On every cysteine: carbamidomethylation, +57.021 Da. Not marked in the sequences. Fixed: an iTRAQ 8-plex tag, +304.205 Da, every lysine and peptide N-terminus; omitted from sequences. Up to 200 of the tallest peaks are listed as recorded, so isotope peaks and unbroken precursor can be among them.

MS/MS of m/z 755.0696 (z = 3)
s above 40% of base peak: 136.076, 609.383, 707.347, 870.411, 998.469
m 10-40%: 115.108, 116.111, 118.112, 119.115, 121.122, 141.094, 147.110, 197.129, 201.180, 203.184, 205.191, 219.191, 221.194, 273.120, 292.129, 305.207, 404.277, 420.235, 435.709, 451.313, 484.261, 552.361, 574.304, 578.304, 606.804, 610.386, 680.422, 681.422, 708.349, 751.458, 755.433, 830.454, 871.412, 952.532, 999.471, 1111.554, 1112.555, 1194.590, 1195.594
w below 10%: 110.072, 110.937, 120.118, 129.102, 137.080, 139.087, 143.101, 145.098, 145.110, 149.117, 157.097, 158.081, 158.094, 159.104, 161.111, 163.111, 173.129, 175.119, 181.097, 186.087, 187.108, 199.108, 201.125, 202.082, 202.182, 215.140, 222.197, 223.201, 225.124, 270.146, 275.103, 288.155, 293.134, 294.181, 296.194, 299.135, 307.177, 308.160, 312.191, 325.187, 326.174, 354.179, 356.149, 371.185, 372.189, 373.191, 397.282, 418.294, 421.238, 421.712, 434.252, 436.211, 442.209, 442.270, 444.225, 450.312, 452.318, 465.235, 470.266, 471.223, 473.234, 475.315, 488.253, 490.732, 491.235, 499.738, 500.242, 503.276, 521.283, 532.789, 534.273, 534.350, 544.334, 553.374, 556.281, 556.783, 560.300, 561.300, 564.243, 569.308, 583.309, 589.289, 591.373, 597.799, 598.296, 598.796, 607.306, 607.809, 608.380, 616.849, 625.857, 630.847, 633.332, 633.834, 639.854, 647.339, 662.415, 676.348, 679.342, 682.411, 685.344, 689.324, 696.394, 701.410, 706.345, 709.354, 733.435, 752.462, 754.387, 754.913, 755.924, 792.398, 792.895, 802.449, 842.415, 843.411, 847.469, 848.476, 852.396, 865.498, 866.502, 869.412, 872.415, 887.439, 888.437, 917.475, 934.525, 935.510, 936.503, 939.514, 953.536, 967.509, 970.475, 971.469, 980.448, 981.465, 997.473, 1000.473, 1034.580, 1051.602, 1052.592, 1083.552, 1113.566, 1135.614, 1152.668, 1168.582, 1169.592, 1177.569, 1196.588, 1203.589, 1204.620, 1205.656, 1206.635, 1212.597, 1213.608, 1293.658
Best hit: DTGEYQITVSNAAGTK
Assignment confidence: 99%
Modified residues: only the fixed ones | Formula: C83[13C]14H159N25[15N]2O34 | Explained intensity: 60% | Bonds covered: 15 of 15 | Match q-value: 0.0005 | Precursor neutral mass: 2262.187 Da | Residues the ladder does not order: none
Ions assigned: reporter = 115.108 | reporter = 116.111 | reporter = 118.112 | reporter = 119.115 | reporter = 120.118 | reporter = 121.122 | Y immonium = 136.076 | Y immonium M+1 = 137.080 | int. NA = 186.087 | int. VS = 187.108 | int. IT-H2O = 197.129 | int. SN = 202.082 | int. IT = 215.140 | int. TVS-H2O = 270.146 | int. SNA = 273.120 | int. TVS = 288.155 | int. YQ = 292.129 | int. YQ M+1 = 293.134 | y3-H2O²⁺ = 296.194 | b1 = 420.235 | b1 M+1 = 421.238 | y1 = 451.313 | y1 M+1 = 452.318 | b2-H2O = 503.276 | b2 = 521.283 | y2-H2O = 534.350 | y2 = 552.361 | b3-H2O = 560.300 | b3-H2O M+1 = 561.300 | b3 = 578.304 | y3-H2O = 591.373 | y3 = 609.383 | y3 M+1 = 610.386 | y4-H2O = 662.415 | y4 = 680.422 | y4 M+1 = 681.422 | b4 = 707.347 | b4 M+1 = 708.349 | b4 M+2 = 709.354 | y5 = 751.458 | y5 M+1 = 752.462 | a5 = 842.415 | a5 M+1 = 843.411 | y6-NH3 = 848.476 | b5-H2O = 852.396 | y6 = 865.498 | y6 M+1 = 866.502 | b5 = 870.411 | b5 M+1 = 871.412 | b5 M+2 = 872.415 | y7-H2O = 934.525 | y7-NH3 = 935.510 | y7 = 952.532 | y7 M+1 = 953.536 | a6 = 970.475 | b6-H2O = 980.448 | b6 = 998.469 | b6 M+1 = 999.471 | b6 M+2 = 1000.473 | y8-NH3 = 1034.580 | y8 = 1051.602 | a7 = 1083.552 | b7 = 1111.554 | b7 M+1 = 1112.555 | b7 M+2 = 1113.566 | y9-NH3 = 1135.614 | b8-H2O = 1194.590 | b8-H2O M+1 = 1195.594 | b8-H2O M+2 = 1196.588 | b8 = 1212.597 | b8 M+1 = 1213.608 | b9-H2O = 1293.658

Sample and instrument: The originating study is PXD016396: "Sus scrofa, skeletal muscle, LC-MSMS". Sample source (organism): Sus scrofa domesticus. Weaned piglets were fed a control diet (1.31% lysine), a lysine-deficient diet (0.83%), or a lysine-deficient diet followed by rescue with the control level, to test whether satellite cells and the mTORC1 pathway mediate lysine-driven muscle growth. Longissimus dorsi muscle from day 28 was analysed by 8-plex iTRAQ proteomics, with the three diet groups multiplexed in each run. Sample conditions: run type: fraction series; strain: Duroc x Landrace x Large White crossbred; material: longissimus dorsi skeletal muscle; multiplexed diets: control (1.31% lysine), lysine deficiency (0.83% lysine), lysine rescue, pooled reference; fraction: 10. Proteins were proteolysed with trypsin. Instrument: Orbitrap Fusion (fragmentation by HCD).